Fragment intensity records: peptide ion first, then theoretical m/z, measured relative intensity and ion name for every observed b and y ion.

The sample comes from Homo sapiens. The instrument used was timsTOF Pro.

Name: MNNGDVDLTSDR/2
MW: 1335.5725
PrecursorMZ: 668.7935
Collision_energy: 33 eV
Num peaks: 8
290.146 999 y2
478.226 464 y4
591.310 568 y5
706.337 524 y6
805.405 337 y7
920.432 61 y8
977.453 497 y9
1091.496 248 y10

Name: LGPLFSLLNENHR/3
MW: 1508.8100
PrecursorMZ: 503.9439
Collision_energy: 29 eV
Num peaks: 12
448.241 54 y7++
491.757 927 y8++
555.263 590 y4
565.291 325 y9++
615.350 999 b6
669.306 782 y5
698.870 475 y12++
728.434 505 b7
782.390 433 y6
895.474 265 y7
982.506 289 y8
1129.575 295 y9

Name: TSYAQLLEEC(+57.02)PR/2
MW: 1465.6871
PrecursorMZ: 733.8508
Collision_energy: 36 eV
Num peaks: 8
432.202 283 y3
561.245 798 y4
690.288 559 y5
803.372 947 y6
916.456 395 y7
1035.499 164 b9
1044.514 999 y8
1115.551 693 y9

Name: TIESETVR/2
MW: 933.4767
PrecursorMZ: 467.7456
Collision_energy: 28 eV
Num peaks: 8
274.187 67 y2
375.235 163 y3
504.278 38 y4
560.256 123 b5
591.310 124 y5
661.304 124 b6
720.352 999 y6
833.436 120 y7

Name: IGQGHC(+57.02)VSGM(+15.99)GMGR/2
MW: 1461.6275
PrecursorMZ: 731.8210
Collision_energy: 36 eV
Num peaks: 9
493.252 699 b5
624.259 845 y6
653.282 999 b6
711.291 763 y7
752.351 869 b7
810.360 625 y8
970.390 73 y9
1043.440 755 b10
1107.449 430 y10

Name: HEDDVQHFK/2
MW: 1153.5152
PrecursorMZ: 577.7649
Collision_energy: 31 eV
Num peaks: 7
497.163 579 b4
596.231 975 b5
724.290 721 b6
773.394 999 y6
861.349 151 b7
888.421 650 y7
1017.464 595 y8

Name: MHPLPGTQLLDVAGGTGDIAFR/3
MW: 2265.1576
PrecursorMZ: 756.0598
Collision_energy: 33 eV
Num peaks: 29
269.107 347 b2
366.159 340 b3
393.224 306 y3
431.716 442 b8++
479.243 217 b4
488.258 92 b9++
576.296 302 b5
602.313 387 b11++
621.336 357 y5
633.318 235 b6
651.847 292 b12++
678.357 187 y6
687.366 228 b13++
715.877 493 b14++
734.365 184 b7
779.405 459 y7
823.422 595 b17++
836.426 435 y8
862.424 309 b8
893.448 999 y9
894.468 255 y18++
964.485 459 y10
972.996 469 b20++
975.508 309 b9
1063.553 438 y11
1088.592 214 b10
1178.580 217 y12
1203.619 31 b11
1302.688 313 b12

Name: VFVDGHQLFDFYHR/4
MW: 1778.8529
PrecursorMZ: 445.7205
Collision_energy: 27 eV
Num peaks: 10
312.178 999 y2
475.241 463 y3
622.310 622 y4
653.317 290 b11++
717.831 565 y11++
737.337 680 y5
767.365 601 y12++
884.405 688 y6
997.489 398 y7
1125.548 413 y8

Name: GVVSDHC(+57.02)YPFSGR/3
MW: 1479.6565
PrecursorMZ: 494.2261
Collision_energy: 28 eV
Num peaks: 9
466.241 184 y4
508.219 316 b9++
512.227 806 y8++
563.294 999 y5
613.256 594 y10++
662.791 165 y11++
726.357 283 y6
886.388 113 y7
918.377 349 b8

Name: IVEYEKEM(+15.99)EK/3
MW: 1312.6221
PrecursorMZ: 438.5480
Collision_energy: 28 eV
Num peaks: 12
276.155 668 y2
423.191 627 y3
446.227 579 b7++
486.721 717 y7++
519.744 331 b8++
552.233 730 y4
600.776 710 y9++
634.308 999 b5
680.328 523 y5
809.371 599 y6
972.434 96 y7
1038.481 655 b8

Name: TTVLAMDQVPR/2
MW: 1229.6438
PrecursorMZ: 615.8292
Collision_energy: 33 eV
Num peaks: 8
371.240 120 y3
415.255 324 b4
499.299 247 y4
614.326 320 y5
745.366 470 y6
816.403 640 y7
929.487 999 y8
1028.556 251 y9